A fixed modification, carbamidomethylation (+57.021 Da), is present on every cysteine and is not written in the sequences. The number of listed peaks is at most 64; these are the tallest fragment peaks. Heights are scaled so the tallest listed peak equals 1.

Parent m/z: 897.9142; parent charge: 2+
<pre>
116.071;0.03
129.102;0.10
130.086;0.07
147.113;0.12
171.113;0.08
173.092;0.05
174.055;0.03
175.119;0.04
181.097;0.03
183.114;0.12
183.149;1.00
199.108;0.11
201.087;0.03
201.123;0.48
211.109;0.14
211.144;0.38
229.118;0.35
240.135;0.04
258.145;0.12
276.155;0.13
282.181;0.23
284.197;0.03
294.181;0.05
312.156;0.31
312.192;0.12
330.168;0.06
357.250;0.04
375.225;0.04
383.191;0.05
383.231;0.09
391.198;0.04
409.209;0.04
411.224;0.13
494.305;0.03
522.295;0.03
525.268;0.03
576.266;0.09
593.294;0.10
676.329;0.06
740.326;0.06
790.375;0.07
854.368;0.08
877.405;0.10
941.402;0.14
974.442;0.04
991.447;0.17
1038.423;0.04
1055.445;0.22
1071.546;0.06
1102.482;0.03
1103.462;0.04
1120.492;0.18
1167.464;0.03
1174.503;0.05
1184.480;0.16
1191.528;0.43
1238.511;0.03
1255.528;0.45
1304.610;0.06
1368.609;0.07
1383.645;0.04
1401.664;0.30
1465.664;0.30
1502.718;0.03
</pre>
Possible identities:
1. EVTPIAENSNM[Oxidation]W[Dioxidation]VEK (0.90)
Modified residues: oxidation on M11 and dioxidation on W12 | Elemental formula: C76H119N19O29S | Theoretical neutral mass: 1793.8142 Da | Mass error: -0.2 ppm | Explained intensity: 91% | Bond coverage: 13 of 14 | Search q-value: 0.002
Fragment assignments: 147.113 y(1) | 276.155 y(2) | 375.225 y(3) | 593.294 y(4) | 740.326 y(5) | 854.368 y(6) | 941.402 y(7) | 1055.445 y(8) | 1184.480 y(9) | 1255.528 y(10) | 1368.609 y(11) | 1465.664 y(12) | 229.118 b(2) | 330.168 b(3) | 129.102 y(1)-H2O | 130.086 y(1)-NH3 | 258.145 y(2)-H2O | 576.266 y(4)-NH3 | 676.329 y(5)-CH4SO | 790.375 y(6)-CH4SO | 877.405 y(7)-CH4SO | 991.447 y(8)-CH4SO | 1038.423 y(8)-NH3 | 1120.492 y(9)-CH4SO | 1167.464 y(9)-NH3 | 1191.528 y(10)-CH4SO | 1238.511 y(10)-NH3 | 1304.610 y(11)-CH4SO | 1401.664 y(12)-CH4SO | 1502.718 y(13)-CH4SO | 211.109 b(2)-H2O | 312.156 b(3)-H2O | 409.209 b(4)-H2O | 522.295 b(5)-H2O | 201.123 a(2) | 171.113 TP-CO internal | 173.092 AE-CO internal | 181.097 TP-H2O internal | 183.149 PI-CO internal | 199.108 TP internal | 201.087 AE internal | 211.144 PI internal | 282.181 PIA internal | 294.181 TPI-H2O internal | 312.192 TPI internal | 383.231 TPIA internal | 411.224 PIAE internal | 525.268 PIAEN internal

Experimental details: The study's record names Spodoptera frugiperda and Trichoplusia ni. Sample details: strain: Sf21; material: cells; extract: tryptic peptides, high pH reversed-phase prefractionated; method: MaxQuant Andromeda peak list, HCD FTMS. The digest was prepared with trypsin. The peak lists were processed by MaxQuant, which moves fragments of known charge to their 1+ m/z.